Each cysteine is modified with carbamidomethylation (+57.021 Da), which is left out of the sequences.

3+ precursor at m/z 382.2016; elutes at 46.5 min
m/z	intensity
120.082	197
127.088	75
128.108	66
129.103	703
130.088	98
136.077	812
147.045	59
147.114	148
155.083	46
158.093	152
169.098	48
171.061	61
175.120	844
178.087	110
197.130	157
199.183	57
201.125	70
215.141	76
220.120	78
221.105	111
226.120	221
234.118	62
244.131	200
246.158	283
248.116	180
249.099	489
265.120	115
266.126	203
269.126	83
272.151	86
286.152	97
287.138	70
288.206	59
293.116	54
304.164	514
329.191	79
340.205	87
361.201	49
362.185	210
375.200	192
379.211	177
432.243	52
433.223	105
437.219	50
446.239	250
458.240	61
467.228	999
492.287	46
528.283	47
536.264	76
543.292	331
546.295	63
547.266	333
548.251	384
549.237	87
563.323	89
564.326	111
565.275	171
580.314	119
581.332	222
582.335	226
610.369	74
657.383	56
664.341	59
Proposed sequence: QHLADIYER
Chance of being right: 0.90
Calculated monoisotopic mass: 1143.5673 Da
Bonds covered: 6 of 8
Taxon: Bombyx mori
Fragment matches: 136.077 Imm-Y, 158.093 y1-NH3, 175.120 y1, 234.118 y3^2, 248.116 b2-H2O, 249.099 b2-NH3, 265.120 YE-CO internal, 266.126 b2, 286.152 y2-H2O, 287.138 y2-NH3, 293.116 YE internal, 304.164 y2, 361.201 b3-H2O, 362.185 b3-NH3, 379.211 b3, 432.243 b4-H2O, 433.223 b4-NH3, 437.219 HLAD internal, 467.228 y3, 547.266 b5-H2O, 548.251 b5-NH3, 565.275 b5, 580.314 y4

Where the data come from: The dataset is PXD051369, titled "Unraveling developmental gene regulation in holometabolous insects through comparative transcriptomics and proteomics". Organism of origin: Bombyx mori. The sample: material: whole animal; time: egg, freshly laid (white); stage: egg. The protease here was trypsin. Setup: Orbitrap Exploris 480, HCD.